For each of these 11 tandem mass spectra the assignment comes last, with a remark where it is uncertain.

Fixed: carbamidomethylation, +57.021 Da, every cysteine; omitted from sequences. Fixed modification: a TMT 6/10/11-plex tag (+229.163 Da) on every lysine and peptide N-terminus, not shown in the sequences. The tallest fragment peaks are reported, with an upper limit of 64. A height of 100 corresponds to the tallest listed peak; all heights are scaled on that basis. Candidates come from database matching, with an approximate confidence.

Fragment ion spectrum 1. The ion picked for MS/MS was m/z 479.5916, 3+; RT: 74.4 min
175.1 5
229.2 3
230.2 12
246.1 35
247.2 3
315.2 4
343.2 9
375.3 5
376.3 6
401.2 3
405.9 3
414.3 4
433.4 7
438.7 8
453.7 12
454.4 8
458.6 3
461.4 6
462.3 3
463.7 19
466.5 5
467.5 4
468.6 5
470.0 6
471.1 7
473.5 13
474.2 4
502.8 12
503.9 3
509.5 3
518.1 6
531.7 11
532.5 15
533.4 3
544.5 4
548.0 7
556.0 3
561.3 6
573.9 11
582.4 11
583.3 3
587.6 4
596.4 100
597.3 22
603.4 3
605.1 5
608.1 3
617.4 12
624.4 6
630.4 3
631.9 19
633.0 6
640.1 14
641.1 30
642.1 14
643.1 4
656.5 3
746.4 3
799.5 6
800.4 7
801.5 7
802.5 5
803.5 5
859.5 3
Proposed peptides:
1) RFSAGQWEAR [almost certain]
Marked peaks: y1 175.1, y2 246.1, y3 375.3, y4 561.3, y6 746.4, b7++ 531.7, b8++ 596.4, b9++ 631.9

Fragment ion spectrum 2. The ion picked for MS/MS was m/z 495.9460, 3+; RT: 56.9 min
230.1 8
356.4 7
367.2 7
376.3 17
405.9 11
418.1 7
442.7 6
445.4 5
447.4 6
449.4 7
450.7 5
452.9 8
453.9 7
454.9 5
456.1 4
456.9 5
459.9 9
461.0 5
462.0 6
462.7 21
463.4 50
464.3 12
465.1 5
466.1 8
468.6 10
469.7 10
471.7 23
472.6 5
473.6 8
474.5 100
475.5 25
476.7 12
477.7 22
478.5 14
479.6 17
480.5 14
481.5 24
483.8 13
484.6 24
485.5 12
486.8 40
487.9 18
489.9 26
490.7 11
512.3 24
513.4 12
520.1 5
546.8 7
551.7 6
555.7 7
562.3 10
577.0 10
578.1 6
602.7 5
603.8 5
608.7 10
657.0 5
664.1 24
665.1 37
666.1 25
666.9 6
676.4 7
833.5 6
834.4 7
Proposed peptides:
1) HPSCVNVSK [almost certain]
Marked peaks: y1 376.3, y2 463.4, y3 562.3, y4 676.4, y6++ 468.6, b1 367.2, b4++ 356.4, b5++ 405.9, b6++ 462.7, y2-H2O 445.4

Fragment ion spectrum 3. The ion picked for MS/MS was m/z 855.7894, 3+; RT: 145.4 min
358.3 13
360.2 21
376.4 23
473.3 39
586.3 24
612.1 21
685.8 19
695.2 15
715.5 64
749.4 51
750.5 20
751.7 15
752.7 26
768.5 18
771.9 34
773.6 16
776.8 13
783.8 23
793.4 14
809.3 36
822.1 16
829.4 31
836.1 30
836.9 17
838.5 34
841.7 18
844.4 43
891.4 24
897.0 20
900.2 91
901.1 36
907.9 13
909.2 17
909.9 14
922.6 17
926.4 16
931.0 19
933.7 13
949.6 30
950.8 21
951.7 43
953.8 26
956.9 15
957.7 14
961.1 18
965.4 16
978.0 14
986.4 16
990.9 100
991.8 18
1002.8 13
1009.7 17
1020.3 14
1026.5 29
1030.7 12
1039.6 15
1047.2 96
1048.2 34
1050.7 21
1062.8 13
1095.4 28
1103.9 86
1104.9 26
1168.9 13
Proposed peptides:
1) GAPPYPDVNTFDITVYLLQGR [highly likely]
Marked peaks: y3 360.2, y4 473.3, y5 586.3, y6 749.4, y8 949.6, y9 1062.8, b2 358.3, b5 715.5, b8 1026.5, b12++ 752.7, b13++ 809.3, b15++ 909.2, b16++ 990.9, b17++ 1047.2, b18++ 1103.9, b15-H2O++ 900.2, y6 isotope 750.5, y8 isotope 950.8

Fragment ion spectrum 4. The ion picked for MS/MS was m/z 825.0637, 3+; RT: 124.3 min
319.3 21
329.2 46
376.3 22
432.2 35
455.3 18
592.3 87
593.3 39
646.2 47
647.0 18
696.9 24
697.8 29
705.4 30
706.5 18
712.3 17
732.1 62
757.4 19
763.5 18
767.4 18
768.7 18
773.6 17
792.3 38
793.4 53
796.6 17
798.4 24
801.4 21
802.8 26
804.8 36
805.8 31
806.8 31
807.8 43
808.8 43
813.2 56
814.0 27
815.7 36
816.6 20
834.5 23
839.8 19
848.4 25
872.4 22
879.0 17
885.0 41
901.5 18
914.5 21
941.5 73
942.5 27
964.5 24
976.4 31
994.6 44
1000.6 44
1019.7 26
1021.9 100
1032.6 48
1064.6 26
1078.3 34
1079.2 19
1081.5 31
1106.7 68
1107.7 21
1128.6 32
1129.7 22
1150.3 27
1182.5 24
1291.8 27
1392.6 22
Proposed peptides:
1) VPVESCVQYTSCELCLGSR [almost certain]
Marked peaks: y4 432.2, y5 592.3, y6 705.4, y7 834.5, y8 994.6, y9 1081.5, y10 1182.5, b1 329.2, b6 901.5, b7 1000.6, b8 1128.6, b9 1291.8, b9++ 646.2, b10 1392.6, b10++ 696.9, b13++ 885.0, b14++ 941.5, b15++ 1021.9, b16++ 1078.3, b17++ 1106.7, b18++ 1150.3, y5 isotope 593.3, b8 isotope 1129.7

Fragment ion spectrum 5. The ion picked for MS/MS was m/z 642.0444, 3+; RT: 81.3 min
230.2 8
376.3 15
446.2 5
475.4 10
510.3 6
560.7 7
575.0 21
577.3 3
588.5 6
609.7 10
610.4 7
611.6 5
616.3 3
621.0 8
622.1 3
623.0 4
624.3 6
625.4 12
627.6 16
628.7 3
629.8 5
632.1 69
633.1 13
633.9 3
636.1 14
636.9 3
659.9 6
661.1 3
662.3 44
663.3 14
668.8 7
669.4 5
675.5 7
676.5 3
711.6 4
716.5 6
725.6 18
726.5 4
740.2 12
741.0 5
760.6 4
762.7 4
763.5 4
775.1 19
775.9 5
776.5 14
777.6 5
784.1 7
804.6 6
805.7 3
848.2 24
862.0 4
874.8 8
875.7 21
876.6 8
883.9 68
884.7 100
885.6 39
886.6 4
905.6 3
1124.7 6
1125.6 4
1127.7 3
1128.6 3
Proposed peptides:
1) SETDKETSLVK [almost certain]
Marked peaks: y1 376.3, y2 475.4, y3 588.5, y4 675.5, y5 776.5, y6 905.6, y7++ 632.1, y9++ 740.2, y10++ 804.6, b2 446.2, b4 662.3, b5++ 510.3, b6++ 575.0, b7++ 625.4, b9++ 725.6, b10++ 775.1, p-H2O+++ 636.1, b4 isotope 663.3, y4 isotope 676.5, y5 isotope 777.6

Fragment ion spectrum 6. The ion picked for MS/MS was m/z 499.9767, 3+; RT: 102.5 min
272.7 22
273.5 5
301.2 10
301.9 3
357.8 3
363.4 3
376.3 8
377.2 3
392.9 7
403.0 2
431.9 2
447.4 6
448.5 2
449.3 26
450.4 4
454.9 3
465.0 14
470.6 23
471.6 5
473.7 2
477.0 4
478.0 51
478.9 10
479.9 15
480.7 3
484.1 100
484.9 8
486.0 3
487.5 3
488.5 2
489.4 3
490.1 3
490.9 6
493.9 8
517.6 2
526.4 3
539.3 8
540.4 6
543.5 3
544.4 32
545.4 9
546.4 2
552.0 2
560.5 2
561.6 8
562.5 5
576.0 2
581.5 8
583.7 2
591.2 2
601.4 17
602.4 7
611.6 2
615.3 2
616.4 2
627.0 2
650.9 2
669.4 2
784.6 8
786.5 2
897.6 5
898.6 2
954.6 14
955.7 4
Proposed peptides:
1) NNVGGLLGPAK [almost certain]
Marked peaks: y1 376.3, y2 447.4, y3 544.4, y3++ 272.7, y4 601.4, y4++ 301.2, y5++ 357.8, b6 784.6, b6++ 392.9, b7 897.6, b7++ 449.3, b8 954.6, b8++ 478.0, b3-H2O 539.3, p-H2O+++ 493.9, y1 isotope 377.2, y2 isotope 448.5, y3 isotope 545.4, y4 isotope 602.4, b7 isotope 898.6, b8 isotope 955.7

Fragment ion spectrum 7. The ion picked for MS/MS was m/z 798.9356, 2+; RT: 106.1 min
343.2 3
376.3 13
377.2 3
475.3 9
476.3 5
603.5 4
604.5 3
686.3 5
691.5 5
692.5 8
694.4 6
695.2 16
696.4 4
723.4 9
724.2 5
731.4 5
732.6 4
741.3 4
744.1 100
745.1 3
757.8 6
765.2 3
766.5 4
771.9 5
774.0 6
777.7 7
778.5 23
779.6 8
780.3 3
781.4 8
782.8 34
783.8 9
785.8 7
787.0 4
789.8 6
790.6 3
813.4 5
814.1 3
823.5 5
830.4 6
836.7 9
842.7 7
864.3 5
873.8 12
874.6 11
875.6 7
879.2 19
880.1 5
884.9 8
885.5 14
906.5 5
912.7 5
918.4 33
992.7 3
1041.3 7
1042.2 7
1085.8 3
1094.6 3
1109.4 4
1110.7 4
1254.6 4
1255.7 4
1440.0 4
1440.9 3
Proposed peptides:
1) LCGYPLCQK [highly likely]
Marked peaks: y1 376.3, y7 1094.6, y8 1254.6, b1 343.2, b4 723.4, a2 475.3, y1 isotope 377.2, y8 isotope 1255.7

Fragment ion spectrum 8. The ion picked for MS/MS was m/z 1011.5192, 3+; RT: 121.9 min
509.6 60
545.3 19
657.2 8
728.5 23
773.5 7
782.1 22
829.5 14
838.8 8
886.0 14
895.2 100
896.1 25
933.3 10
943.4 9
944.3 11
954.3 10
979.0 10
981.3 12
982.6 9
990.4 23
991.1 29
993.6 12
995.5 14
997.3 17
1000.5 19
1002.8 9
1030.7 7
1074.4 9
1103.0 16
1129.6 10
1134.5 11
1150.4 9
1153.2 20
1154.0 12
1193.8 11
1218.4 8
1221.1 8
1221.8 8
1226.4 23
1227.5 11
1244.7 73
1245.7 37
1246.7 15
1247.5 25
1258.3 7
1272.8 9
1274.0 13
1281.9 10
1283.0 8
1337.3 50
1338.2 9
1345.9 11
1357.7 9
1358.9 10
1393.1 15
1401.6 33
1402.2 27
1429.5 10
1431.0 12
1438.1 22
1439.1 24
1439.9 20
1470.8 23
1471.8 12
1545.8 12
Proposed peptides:
1) IQQETGGSVDILPLYGDTSQRPSEGR [almost certain]
Marked peaks: y5 545.3, y9++ 509.6, y14++ 782.1, y15++ 838.8, y16++ 895.2, y20++ 1074.4, y22++ 1153.2, y24++ 1281.9, y25++ 1345.9, b4 728.5, b8 1030.7, b9 1129.6, b11 1357.7, b12 1470.8, b24++ 1401.6, y9-NH3 1000.5, y7 or b5 829.5, b19++ or y21++ 1103.0, b10 or b21++ 1244.7, b12 isotope 1471.8

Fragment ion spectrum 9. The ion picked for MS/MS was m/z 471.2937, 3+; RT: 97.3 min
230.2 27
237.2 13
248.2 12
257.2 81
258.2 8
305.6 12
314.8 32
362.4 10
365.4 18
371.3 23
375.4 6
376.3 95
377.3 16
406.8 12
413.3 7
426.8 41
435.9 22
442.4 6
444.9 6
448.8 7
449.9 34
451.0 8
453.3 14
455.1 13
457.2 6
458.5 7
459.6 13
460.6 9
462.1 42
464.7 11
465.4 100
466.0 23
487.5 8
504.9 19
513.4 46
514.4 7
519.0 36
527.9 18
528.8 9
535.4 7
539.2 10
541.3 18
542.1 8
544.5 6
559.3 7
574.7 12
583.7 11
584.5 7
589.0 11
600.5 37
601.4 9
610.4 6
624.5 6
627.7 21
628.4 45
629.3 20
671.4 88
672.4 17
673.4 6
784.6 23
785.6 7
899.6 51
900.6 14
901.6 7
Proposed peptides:
1) LSGLALDHK [almost certain]
Marked peaks: y1 376.3, y2 513.4, y2++ 257.2, y3 628.4, y3++ 314.8, y4++ 371.3, y5++ 406.8, y8++ 535.4, b3 487.5, b4 600.5, b5 671.4, b6 784.6, b7 899.6, b8++ 519.0, y3-H2O 610.4, y4-H2O++ 362.4, p-H2O+++ 465.4, y1 isotope 377.3, y2 isotope 514.4, b4 isotope 601.4, y3 isotope 629.3, b5 isotope 672.4, b6 isotope 785.6, b7 isotope 900.6

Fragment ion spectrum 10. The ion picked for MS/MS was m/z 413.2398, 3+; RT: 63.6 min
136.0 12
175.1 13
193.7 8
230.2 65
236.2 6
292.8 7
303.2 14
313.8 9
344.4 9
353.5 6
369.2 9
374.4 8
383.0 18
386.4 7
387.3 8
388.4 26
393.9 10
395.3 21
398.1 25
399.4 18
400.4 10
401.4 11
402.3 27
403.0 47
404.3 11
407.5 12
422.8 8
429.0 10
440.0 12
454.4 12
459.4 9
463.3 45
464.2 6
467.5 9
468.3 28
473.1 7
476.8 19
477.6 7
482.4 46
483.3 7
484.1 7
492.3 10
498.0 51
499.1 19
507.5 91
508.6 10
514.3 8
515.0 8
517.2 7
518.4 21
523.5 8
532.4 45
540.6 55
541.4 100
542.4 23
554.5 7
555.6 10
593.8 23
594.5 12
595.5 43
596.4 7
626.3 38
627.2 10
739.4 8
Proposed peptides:
1) RLLYCQR [almost certain]
Marked peaks: y1 175.1, y2 303.2, y3 463.3, y4 626.3, y4++ 313.8, y5 739.4, b1 386.4, b1++ 193.7, b4++ 388.4, b5++ 468.3, b6++ 532.4, b2-NH3 482.4, b3-H2O 594.5, b3-NH3 595.5, b5-H2O++ 459.4, b6-H2O++ 523.5, p-H2O+++ 407.5, imm. Y 136.0, y3 isotope 464.2, b2-NH3 isotope 483.3, b3-NH3 isotope 596.4, y4 isotope 627.2

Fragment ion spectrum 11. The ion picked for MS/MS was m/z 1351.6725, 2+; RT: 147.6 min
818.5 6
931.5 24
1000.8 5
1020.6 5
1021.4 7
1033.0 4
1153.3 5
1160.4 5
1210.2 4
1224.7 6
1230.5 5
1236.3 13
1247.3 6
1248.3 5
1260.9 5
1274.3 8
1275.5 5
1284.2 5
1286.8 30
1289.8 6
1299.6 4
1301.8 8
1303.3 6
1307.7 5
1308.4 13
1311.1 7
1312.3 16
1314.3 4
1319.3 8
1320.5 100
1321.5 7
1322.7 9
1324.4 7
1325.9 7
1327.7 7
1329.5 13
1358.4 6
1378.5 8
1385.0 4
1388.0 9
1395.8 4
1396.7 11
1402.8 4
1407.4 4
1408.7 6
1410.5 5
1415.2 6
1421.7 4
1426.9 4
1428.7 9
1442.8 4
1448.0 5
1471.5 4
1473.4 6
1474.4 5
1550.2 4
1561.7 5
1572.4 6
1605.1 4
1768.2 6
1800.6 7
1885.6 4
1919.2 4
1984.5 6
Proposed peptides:
1) LIESLSQM(ox)LSMGFSDEGGWLTR [about even]
Marked peaks: y7 818.5, y9 1020.6, y11 1224.7, y13 1442.8, b7 1000.8, b9 1260.9, b10-H2O 1329.5

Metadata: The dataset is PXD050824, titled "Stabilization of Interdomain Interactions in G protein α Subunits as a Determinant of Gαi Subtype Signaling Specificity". The origin of the sample is Homo sapiens. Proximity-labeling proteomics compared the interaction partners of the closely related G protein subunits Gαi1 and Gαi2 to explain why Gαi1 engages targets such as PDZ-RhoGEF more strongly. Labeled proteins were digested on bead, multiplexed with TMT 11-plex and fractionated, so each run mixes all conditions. Cleaved with trypsin. Data were collected with CID fragmentation on Orbitrap Fusion. The fragment scans are low resolution (about ±0.5 m/z).